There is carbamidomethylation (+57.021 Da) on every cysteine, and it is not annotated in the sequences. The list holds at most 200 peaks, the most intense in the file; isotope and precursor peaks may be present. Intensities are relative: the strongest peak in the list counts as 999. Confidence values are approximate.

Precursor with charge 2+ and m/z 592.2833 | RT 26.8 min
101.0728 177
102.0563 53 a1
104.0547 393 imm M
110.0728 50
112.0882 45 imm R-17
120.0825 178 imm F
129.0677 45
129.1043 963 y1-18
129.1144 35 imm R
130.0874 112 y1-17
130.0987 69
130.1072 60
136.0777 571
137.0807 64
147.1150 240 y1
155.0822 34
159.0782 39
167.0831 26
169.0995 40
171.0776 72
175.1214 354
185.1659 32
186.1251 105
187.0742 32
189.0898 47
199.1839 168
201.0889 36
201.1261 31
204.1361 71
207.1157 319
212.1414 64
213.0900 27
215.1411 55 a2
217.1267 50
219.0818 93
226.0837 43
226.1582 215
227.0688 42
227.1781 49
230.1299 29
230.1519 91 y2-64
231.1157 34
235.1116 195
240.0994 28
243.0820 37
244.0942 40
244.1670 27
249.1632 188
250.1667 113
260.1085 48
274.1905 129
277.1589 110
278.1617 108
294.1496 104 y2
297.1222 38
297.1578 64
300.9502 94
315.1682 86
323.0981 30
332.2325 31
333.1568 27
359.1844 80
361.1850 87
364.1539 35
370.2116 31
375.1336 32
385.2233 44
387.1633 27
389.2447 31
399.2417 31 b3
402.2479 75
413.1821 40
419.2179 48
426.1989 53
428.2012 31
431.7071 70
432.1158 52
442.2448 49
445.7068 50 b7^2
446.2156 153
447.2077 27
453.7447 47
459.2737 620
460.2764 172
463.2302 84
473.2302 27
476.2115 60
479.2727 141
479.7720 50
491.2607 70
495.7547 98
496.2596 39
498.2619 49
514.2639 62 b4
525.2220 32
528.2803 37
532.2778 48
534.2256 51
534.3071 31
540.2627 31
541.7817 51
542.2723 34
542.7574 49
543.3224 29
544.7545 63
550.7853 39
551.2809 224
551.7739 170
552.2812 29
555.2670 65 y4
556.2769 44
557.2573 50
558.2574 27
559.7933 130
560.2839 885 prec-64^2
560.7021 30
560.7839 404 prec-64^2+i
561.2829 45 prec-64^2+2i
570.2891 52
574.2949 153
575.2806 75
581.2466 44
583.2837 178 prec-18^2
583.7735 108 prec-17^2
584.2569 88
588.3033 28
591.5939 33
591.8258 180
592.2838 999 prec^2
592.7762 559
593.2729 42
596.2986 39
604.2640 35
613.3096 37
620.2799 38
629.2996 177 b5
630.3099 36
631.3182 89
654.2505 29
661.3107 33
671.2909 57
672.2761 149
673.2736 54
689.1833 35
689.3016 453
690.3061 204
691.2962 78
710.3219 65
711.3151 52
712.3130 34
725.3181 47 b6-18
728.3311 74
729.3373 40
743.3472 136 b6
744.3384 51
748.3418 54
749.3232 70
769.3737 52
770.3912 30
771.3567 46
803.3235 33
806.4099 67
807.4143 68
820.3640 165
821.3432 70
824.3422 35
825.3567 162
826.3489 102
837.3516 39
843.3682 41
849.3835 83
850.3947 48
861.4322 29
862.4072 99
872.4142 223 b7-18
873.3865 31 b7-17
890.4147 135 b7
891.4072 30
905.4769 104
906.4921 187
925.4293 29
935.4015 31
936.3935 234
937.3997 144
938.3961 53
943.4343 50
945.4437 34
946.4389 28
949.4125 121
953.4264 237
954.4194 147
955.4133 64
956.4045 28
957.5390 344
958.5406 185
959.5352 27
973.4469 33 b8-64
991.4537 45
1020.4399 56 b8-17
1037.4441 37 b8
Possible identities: {"ELRDN[+0.9840]NFM[+15.9949]K": "uncertain"}
Measured neutral mass: 1182.552 Da

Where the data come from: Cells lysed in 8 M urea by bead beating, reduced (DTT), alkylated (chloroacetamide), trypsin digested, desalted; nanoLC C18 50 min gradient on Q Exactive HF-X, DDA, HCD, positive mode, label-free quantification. Recorded for this sample: material: bacterial cells; medium: meat simulation medium; time: exponential growth phase. Protease used: trypsin. Peptides were fragmented with HCD and the spectra were recorded on Q Exactive HF-X.